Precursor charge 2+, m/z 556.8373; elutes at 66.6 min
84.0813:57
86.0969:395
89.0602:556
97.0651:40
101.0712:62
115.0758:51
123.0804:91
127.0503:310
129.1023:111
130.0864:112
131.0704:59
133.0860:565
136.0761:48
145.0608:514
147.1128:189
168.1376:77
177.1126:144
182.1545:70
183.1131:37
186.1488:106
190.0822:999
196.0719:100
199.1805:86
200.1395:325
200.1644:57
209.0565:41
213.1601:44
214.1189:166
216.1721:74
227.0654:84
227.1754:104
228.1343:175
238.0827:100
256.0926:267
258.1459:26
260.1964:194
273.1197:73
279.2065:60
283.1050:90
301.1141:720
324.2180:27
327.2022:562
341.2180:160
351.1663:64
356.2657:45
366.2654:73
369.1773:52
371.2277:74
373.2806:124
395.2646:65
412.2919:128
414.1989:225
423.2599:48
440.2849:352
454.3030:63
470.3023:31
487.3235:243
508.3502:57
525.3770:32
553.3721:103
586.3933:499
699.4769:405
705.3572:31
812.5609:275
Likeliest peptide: [+57.0215]-DQLIVNLLK [70%]; alternatively none of these [30%]
Fragment ions:
  301.1141 b2
  327.2022 internal IVN
  145.0608 a1
  586.3933 y5
  699.4769 y6
  86.0969 immonium L/I
  440.2849 internal LIVN
  812.5609 y7
  487.3235 y4
  414.1989 b3
  260.1964 y2
  147.1128 y1
  341.2180 internal NLL
  373.2806 y3
  130.0864 y1-NH3
  129.1023 y1-H2O
  283.1050 b2-H2O
  273.1197 a2
  454.3030 internal QLIV
  101.0712 immonium Q
  84.0813 immonium K-NH3
  470.3023 y4-NH3

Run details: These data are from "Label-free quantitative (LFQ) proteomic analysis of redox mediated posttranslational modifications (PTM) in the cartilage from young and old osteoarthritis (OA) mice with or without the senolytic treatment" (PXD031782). The sample was taken from Mus musculus. Conditions of this sample: strain: C57BL/6; material: knee joint cartilage; health: osteoarthritis (anterior cruciate ligament transection). Cleaved with trypsin. MS used: Q Exactive HF.